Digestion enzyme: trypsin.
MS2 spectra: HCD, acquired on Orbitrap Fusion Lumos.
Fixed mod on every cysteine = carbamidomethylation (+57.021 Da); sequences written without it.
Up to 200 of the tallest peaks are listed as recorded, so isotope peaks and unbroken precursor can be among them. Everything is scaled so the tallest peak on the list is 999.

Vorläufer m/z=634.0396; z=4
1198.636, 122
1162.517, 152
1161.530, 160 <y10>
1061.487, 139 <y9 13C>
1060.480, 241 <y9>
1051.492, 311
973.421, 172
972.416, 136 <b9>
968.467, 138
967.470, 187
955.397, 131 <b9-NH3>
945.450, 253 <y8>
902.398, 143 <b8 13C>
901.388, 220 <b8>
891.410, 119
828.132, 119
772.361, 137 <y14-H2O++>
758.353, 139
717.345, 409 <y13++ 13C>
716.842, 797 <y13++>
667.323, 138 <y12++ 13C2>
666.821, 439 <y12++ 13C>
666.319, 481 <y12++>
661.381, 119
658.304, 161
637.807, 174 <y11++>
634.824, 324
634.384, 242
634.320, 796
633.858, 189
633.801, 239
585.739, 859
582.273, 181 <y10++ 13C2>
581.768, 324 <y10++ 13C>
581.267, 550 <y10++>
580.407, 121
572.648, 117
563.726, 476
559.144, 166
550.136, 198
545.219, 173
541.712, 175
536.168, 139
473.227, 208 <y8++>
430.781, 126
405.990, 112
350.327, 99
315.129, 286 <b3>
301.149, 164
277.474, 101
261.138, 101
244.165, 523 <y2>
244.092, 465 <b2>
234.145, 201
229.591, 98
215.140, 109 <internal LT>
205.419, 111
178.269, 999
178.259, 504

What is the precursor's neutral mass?
It is 2532.129 Da, since (m/z − 1.00728) × 4 gives that value.

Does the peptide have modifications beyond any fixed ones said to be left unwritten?
Modifications to report: none.

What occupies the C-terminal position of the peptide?
Lysine, K.

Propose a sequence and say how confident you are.
#1 DQALKDDDAETGLTDGEEKEEPK (confidence 99%)

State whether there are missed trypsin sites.
2, namely after K5 and K19.